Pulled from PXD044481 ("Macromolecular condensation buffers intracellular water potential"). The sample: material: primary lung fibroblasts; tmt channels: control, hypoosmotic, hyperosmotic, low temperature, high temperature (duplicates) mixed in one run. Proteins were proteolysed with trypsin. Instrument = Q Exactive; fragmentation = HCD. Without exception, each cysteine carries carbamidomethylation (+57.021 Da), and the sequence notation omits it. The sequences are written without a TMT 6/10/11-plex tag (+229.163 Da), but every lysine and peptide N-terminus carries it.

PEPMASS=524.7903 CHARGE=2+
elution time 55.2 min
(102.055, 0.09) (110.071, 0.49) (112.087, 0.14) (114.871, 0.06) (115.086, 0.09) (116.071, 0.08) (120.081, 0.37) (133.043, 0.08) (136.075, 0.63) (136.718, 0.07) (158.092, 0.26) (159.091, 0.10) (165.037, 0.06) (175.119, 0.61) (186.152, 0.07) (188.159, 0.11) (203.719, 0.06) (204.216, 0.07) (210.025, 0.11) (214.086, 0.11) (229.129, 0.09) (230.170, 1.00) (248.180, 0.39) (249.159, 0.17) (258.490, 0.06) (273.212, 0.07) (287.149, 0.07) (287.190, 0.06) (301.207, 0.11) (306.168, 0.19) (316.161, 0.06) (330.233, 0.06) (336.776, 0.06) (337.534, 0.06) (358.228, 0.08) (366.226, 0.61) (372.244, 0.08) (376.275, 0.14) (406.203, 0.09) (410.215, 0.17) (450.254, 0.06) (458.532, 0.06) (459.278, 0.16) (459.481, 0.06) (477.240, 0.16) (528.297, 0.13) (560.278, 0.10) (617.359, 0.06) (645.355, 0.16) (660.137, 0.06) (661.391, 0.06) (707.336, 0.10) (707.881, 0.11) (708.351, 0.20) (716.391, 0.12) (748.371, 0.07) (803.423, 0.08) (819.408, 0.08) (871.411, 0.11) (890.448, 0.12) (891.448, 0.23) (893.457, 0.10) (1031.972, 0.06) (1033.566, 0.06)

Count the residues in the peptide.
The peptide has 8 residues.

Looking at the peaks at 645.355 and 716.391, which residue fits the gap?
Spacing 71.036 -> alanine (A), residue mass 71.037.

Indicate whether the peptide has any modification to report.
No modification to report.

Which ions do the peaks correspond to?
| m/z | ion |
|---|---|
| 175.119 | y1 +R |
| 748.371 | y7 |
| 301.207 | b1 +A |
| 372.244 | b2 +A |
| 459.278 | b3 +S |
| 645.355 | b4 +W |
| 716.391 | b5 +A |
| 803.423 | b6 +S |
| 158.092 | y1-NH3 |
| 229.129 | y2-NH3 |
| 316.161 | y3-NH3 |
| 273.212 | a1 |
| 617.359 | a4 |
| 112.087 | imm(R-NH3) |
| 159.091 | imm(W) |
| 230.170 | tag ion |

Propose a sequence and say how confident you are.
AASWASAR
Confidence in the match: high

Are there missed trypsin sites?
The peptide contains none.

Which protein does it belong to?
Inactive phospholipid phosphatase 7 (Plpp7, Q91WB2), residues 103 to 110.

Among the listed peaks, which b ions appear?
b1, b2, b3, b4, b5 and b6.